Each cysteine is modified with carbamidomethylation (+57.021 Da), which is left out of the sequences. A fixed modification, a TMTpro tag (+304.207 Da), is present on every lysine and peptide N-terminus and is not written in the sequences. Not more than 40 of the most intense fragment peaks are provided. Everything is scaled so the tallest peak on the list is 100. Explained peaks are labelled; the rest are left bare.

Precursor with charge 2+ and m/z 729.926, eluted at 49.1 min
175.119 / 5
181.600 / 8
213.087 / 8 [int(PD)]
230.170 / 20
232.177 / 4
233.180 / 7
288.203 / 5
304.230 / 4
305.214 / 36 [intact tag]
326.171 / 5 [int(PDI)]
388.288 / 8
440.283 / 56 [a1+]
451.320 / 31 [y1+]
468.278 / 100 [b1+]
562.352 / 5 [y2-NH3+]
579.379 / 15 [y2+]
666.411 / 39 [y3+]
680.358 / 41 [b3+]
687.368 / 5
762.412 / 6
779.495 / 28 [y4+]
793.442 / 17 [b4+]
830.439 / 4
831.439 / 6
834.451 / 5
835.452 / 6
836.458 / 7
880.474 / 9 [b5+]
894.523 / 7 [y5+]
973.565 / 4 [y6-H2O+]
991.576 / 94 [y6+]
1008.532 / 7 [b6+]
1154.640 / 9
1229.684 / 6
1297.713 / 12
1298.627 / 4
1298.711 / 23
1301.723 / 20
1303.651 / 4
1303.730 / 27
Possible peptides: {"YPDISQK": "very strong, 99%"}
PTMs: only the fixed ones | Molecular formula: C54[13C]14H109N11[15N]4O19 | Theoretical neutral mass: 1457.8375 Da | Intensity explained: 71% | Cleavages seen: 6 of 6 | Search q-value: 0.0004 | Taxon: Mus musculus | Residues the ladder does not order: none

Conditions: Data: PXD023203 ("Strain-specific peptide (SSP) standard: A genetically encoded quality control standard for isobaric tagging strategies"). organism=Mus musculus. Sample details: material: liver; mixed channels: liver from 8 mouse strains (129S1/SvImJ, A/J, C57BL/6J, CAST/EiJ, NOD/ShiLtJ, NZO/HlLtJ, PWK/PhJ, WSB/EiJ). Enzyme used for proteolysis: trypsin. Instrument and fragmentation method: Orbitrap Eclipse, HCD.